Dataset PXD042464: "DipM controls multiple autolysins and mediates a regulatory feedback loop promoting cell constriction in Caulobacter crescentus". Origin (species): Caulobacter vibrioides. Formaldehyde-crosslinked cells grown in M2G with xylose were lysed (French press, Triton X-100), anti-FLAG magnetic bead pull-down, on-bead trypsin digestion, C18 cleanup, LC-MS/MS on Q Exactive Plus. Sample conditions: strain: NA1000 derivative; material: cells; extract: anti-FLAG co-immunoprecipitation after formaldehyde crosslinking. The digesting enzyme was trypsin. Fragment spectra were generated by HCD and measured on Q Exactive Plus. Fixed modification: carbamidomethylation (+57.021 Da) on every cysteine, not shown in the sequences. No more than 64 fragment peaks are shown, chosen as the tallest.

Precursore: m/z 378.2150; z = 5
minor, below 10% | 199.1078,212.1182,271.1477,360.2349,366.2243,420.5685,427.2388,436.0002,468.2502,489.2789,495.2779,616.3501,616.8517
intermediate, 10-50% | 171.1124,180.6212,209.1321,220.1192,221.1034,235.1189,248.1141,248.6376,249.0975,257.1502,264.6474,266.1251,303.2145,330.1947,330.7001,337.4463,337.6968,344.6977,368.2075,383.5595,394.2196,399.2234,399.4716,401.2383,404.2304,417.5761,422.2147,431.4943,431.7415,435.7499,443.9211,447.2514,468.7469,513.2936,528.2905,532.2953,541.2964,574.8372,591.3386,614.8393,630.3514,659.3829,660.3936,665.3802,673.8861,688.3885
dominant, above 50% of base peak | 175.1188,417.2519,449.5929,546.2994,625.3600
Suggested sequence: FKQHPTVRPHLEGGKR
Est. probability: 99%
Molecular formula: C84H135N29O21
Mass error: -0.1 ppm
Intensity explained: 46%
Bonds covered: 11 of 15
Species: Caulobacter vibrioides
Precursor neutral mass: 1886.039 Da
Stretches of unproven order: F1-Q3, V7-R8, P9-H10
Interpreted peaks:
171.1124 PT-CO internal
175.1188 y1
180.6212 y3²⁺
199.1078 PT internal
209.1321 y4²⁺
235.1189 HP internal
264.6474 y5-H2O²⁺
266.1251 QH internal
271.1477 b4²⁺
303.2145 y2
330.1947 y6²⁺
360.2349 y3
383.5595 y10³⁺
394.2196 KQH internal
404.2304 b3
447.2514 y8²⁺
449.5929 y12³⁺
495.2779 y13³⁺
528.2905 y5-H2O
546.2994 y5
574.8372 y10²⁺
614.8393 b10²⁺
616.3501 y11-H2O²⁺
616.8517 y11-NH3²⁺
625.3600 y11²⁺
659.3829 y6
673.8861 y12²⁺
688.3885 PTVRPH internal